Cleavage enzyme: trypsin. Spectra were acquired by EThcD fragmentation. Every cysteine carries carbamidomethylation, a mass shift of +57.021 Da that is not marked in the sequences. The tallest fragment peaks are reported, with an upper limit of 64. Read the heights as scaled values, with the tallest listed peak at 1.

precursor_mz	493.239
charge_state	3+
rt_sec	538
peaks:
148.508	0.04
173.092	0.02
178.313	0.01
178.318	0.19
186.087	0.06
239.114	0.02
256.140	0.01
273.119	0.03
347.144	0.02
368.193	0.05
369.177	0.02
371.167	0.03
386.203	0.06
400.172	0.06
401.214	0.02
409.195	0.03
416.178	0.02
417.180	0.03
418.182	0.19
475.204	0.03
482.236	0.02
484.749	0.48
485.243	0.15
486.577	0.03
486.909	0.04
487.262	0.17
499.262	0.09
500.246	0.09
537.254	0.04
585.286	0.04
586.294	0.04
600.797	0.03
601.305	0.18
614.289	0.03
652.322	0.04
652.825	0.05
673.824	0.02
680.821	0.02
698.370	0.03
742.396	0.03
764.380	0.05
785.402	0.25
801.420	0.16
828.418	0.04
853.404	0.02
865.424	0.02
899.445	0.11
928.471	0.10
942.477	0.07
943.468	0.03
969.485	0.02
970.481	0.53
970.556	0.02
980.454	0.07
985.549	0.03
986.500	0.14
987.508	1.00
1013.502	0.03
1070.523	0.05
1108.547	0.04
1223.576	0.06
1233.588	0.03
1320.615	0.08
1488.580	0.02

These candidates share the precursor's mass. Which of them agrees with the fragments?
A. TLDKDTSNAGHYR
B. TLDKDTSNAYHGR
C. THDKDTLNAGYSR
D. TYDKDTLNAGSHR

The answer is THDKDTLNAGYSR, option C. Series b, y, c and z, matched ions: 3 for A, 3 for B, 20 for C and 4 for D.

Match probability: 0.99
Peak identities: c3^2+ (186.087), b2 (239.114), c2 (256.140), c3 (371.167), z3 (409.195), b4 (482.236), c4 (499.262), z5 (537.254), c5 (614.289), z12^2+ (680.821), z7 (764.380), c7 (828.418), z8 (865.424), z9 (980.454), c9 (1013.502), c10 (1070.523), z10 (1108.547), z11 (1223.576), c11 (1233.588), c12 (1320.615)
Probably co-isolated: ANSINPGGTR (2+), giving b3 (273.119), b4 (386.203), y5 (487.262), b5 (500.246), y6 (601.305), y8 (801.420)